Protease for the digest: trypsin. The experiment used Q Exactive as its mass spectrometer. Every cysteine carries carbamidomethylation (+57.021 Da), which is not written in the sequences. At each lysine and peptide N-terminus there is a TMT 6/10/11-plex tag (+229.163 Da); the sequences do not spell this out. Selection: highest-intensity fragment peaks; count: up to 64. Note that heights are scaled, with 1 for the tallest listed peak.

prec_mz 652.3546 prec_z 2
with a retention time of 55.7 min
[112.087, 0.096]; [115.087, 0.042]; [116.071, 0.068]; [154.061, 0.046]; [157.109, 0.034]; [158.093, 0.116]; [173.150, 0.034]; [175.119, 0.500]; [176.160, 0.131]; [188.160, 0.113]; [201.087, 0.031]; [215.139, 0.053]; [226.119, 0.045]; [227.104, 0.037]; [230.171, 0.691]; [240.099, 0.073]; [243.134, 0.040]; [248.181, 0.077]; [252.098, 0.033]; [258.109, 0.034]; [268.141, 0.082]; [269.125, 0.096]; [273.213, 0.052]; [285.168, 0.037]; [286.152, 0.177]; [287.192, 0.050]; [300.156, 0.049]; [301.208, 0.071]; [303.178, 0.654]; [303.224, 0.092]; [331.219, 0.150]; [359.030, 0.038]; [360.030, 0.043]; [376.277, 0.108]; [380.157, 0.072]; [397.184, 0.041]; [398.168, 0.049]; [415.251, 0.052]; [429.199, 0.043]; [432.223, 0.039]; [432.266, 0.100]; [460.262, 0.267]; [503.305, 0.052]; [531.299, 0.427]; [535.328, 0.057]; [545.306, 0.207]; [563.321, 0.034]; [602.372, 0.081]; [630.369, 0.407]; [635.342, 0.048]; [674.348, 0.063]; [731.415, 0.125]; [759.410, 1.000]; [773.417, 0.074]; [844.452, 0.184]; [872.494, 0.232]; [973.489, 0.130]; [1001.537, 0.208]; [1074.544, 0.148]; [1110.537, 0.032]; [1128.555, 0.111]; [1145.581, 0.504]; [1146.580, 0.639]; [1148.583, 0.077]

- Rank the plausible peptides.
  TEAVEIEQR - confident, 99%

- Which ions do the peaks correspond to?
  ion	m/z
y1	175.119
y2	303.178
y3	432.223
y4	545.306
y5	674.348
y6	773.417
y7	844.452
y8	973.489
b1	331.219
b2	460.262
b3	531.299
b4	630.369
b5	759.410
b6	872.494
b7	1001.537
y1-H2O	157.109
y1-NH3	158.093
y2-H2O	285.168
y2-NH3	286.152
a1	303.224
a2	432.266
a3	503.305
a4	602.372
a5	731.415
internal EA	201.087
internal EI-CO	215.139
internal EQ-H2O	240.099
internal EI	243.134
internal EQ	258.109
internal EAV	300.156
internal EAVE	429.199
R-NH3 immonium	112.087
intact tag	230.171

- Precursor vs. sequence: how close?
  The mass error is -2.7 ppm, as the calculated m/z is 652.3564.

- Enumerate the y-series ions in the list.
  y1, y2, y3, y4, y5, y6, y7 and y8.